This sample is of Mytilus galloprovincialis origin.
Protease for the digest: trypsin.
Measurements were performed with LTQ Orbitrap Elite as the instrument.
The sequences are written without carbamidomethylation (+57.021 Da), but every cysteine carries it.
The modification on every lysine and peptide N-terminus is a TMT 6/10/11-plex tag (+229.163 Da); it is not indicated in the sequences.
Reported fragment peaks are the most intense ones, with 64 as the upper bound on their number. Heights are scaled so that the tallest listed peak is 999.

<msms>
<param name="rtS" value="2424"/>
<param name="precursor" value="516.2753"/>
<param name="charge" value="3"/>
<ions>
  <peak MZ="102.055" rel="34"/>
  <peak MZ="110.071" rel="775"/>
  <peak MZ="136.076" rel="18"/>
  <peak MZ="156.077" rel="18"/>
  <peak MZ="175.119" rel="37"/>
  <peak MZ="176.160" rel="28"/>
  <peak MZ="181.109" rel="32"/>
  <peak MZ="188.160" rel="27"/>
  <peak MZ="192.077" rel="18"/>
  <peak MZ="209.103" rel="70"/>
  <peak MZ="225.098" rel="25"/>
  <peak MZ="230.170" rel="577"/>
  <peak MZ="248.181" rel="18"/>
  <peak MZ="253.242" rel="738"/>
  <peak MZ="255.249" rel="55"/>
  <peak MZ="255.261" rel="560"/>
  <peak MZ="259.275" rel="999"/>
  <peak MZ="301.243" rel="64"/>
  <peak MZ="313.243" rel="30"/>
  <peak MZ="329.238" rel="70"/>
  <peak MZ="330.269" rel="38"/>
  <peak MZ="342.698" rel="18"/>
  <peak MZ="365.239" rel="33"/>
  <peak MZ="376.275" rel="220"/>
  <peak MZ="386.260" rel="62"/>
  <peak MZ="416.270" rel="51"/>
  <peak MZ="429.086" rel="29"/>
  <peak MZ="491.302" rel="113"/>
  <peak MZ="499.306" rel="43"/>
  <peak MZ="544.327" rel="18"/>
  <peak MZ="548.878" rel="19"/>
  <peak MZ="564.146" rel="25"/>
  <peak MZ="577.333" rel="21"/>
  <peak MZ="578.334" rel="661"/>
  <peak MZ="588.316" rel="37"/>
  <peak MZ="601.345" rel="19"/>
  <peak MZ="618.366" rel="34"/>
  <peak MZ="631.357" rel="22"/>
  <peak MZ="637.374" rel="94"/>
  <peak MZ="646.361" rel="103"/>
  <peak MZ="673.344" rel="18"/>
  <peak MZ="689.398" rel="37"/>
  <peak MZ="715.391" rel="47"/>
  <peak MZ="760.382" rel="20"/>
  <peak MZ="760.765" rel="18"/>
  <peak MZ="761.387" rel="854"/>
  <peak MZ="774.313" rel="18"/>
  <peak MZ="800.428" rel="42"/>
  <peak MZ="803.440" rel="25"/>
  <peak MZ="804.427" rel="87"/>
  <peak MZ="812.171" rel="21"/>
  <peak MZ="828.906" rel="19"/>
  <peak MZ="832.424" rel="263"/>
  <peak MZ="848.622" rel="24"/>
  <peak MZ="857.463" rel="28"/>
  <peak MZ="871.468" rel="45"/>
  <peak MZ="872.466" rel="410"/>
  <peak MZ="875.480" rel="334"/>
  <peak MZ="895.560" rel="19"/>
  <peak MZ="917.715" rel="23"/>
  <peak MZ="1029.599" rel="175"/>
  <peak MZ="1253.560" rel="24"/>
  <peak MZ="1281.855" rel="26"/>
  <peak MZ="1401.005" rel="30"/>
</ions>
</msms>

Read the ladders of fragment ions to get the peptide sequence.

Precursor: m/z 516.2753; charge: 3+; neutral mass: 1545.804 Da.

y series, C-terminal end first, starting from the mass of water plus a proton (19.018):
y1 376.275: +357.257 = K(+229.16)
y2 491.302: +115.027 = D
y3 578.334: +87.032 = S
y4 715.391: +137.057 = H
Between the last y ion and the whole peptide (MH+): 831.42 = a gap that this step does not resolve

b ladder as read from the N-terminus, with a proton (1.007) as the base:
b1 329.238: +328.231 = V with the terminal +229.16
b2 416.270: +87.032 = S
b4 646.361: +230.091 = possibly E + T, or M + V
b5 761.387: +115.026 = D
b6 832.424: +71.037 = A

Sequence with mass gaps: VS<230.091>DAHSDK.

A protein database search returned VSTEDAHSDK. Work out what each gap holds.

230.091 Da is TE, whose residues add up to 230.090.
The whole peptide comes to 1545.804 Da, against 1545.804 measured.

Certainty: confident
Peak annotations: 102.055 [immonium E], 110.071 [immonium H], 230.170 [cleaved tag], 301.243 [a1], 329.238 [b1], 376.275 [y1], 416.270 [b2], 491.302 [y2], 499.306 [b3-H2O], 578.334 [y3], 618.366 [a4], 646.361 [b4], 715.391 [y4], 761.387 [b5], 804.427 [a6], 832.424 [b6]